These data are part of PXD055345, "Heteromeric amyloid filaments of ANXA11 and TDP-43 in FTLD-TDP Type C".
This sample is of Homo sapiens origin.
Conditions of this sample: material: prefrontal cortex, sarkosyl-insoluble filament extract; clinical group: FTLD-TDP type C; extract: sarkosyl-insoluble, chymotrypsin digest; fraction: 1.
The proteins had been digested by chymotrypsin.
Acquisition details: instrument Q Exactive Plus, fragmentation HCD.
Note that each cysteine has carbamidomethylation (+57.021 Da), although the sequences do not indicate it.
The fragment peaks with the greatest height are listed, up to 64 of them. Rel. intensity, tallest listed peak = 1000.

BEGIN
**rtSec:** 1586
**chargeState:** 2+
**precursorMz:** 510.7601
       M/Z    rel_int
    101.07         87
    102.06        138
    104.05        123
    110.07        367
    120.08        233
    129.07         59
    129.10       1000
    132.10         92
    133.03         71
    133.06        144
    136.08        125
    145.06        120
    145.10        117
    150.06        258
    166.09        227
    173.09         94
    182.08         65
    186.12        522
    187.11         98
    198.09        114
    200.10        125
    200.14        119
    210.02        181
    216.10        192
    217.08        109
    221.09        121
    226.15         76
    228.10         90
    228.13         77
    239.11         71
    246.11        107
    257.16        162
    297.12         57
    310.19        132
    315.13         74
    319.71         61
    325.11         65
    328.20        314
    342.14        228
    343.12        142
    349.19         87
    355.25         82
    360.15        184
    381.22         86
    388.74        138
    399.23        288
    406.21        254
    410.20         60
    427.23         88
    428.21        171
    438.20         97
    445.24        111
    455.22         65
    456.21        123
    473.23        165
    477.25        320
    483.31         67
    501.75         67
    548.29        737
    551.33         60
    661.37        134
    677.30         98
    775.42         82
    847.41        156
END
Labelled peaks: 150.06 (y1) | 221.09 (y2) | 349.19 (y3) | 406.21 (y4) | 477.25 (y5) | 548.29 (y6) | 661.37 (y7) | 775.42 (y8) | 145.06 (b2) | 246.11 (b3) | 360.15 (b4) | 473.23 (b5) | 228.10 (b3-H2O) | 342.14 (b4-H2O) | 343.12 (b4-NH3) | 455.22 (b5-H2O) | 456.21 (b5-NH3) | 427.23 (b10-H2O^2) | 445.24 (a5) | 200.10 (internal AAG) | 257.16 (internal AGK) | 328.20 (internal AAGK) | 104.05 (immonium M)
Ranked matches:
- SGTNIAAGKAM, probability 0.99
Modifications: none | Calculated mass: 1019.5070 Da | Error: -1.3 ppm | Backbone bonds with an ion: 9 of 10 | Protein match: Sarcoplasmic/endoplasmic reticulum calcium ATPase 2 (ATP2A2, P16615) | Protein positions: 210-220 | Protein's organism: Homo sapiens | Neutral mass: 1019.506 Da